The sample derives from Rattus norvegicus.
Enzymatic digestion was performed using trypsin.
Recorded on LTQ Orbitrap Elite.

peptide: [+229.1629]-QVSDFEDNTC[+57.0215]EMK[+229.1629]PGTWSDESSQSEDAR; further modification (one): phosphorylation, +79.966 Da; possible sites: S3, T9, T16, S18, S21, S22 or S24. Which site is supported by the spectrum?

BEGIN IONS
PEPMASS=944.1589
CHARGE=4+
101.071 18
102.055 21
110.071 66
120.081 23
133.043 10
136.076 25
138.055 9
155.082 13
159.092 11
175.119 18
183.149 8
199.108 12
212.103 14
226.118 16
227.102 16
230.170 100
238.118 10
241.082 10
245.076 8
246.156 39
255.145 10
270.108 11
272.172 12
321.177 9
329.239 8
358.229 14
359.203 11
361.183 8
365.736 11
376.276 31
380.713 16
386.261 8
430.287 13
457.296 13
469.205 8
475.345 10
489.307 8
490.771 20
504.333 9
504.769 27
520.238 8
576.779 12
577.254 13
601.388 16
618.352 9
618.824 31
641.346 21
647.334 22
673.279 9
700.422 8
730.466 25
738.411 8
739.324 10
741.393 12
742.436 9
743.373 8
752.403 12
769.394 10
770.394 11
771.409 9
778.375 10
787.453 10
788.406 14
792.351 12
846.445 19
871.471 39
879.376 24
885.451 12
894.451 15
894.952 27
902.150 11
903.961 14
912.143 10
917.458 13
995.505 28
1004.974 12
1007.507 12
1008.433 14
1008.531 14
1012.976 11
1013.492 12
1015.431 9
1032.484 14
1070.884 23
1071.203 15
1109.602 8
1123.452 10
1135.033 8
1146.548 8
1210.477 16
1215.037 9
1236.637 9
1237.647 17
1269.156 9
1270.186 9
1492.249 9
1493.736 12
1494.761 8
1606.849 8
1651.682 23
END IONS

Site assignment: S3 ([+229.1629]-QVS[+79.9663]DFEDNTC[+57.0215]EMK[+229.1629]PGTWSDESSQSEDAR). The site that agrees with b4 at 739.324 and b6 at 1015.431 is S3 and not T9. On the basis of b4 at 739.324, y16^2 at 1004.974 and y15 at 1651.682, the site that fits is S3, not T16. On the basis of y16^2 at 1004.974, y11 at 1210.477 and y15 at 1651.682, the site that fits is S3, not S18.

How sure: 99%
Peaks accounted for: Imm-Q (101.071); Imm-E (102.055); Imm-F (120.081); Imm-C(cam) (133.043); Imm-W (159.092); y1 (175.119); cleaved tag (230.170); y2 (246.156); b1 (358.229); y3 (361.183); b2 (457.296); y5 (577.254); int EMK[+229.1629] (618.352); b4-98 (641.346); b4 (739.324); int C[+57.0215]EMK[+229.1629] (778.375); b5-98 (788.406); y7 (792.351); y8 (879.376); b6-98 (917.458); y16^2 (1004.974); y9 (1008.433); b13-98^2 (1012.976); b6 (1015.431); b7-98 (1032.484); y10 (1123.452); y11 (1210.477); y19^2 (1215.037); y15 (1651.682)